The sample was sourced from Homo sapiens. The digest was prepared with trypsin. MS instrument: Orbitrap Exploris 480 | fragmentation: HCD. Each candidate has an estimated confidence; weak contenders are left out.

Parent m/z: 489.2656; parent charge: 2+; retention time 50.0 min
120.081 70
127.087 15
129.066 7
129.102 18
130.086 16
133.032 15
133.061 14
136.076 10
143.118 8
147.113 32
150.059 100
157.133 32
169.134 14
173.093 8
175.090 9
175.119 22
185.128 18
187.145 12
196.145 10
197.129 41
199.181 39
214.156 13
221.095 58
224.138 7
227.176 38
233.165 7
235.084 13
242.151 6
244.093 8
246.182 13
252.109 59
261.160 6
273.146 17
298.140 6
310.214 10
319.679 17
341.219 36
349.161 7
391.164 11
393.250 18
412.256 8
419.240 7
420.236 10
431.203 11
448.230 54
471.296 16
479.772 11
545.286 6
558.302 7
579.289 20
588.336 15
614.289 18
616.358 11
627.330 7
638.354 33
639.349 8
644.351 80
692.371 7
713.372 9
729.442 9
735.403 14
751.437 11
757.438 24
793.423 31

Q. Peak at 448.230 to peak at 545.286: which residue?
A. Delta = 97.056; match: proline (P) (residue mass 97.053).

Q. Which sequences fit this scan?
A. NHPVPVIAM
Certainty: 99%

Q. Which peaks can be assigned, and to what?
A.
| m/z | ion |
|---|---|
| 150.059 | y1 +M |
| 221.095 | y2 +A |
| 252.109 | b2 +NH |
| 349.161 | b3 +P |
| 448.230 | b4 +V |
| 545.286 | b5 +P |
| 273.146 | b5^2 |
| 644.351 | b6 +V |
| 757.438 | b7 +I |
| 235.084 | b2-17 |
| 431.203 | b4-17 |
| 627.330 | b6-17 |
| 420.236 | a4 |
| 616.358 | a6 |
| 729.442 | a7 |
| 310.214 | int(PVI) |
| 393.250 | int(PVPV) |

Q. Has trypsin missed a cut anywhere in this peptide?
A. Count: 0.

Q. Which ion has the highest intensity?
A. m/z 150.059, ion y1, the last residue (M), charge 1+.

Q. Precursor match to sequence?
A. Since the calculated m/z is 489.2655, the error works out to +0.2 ppm.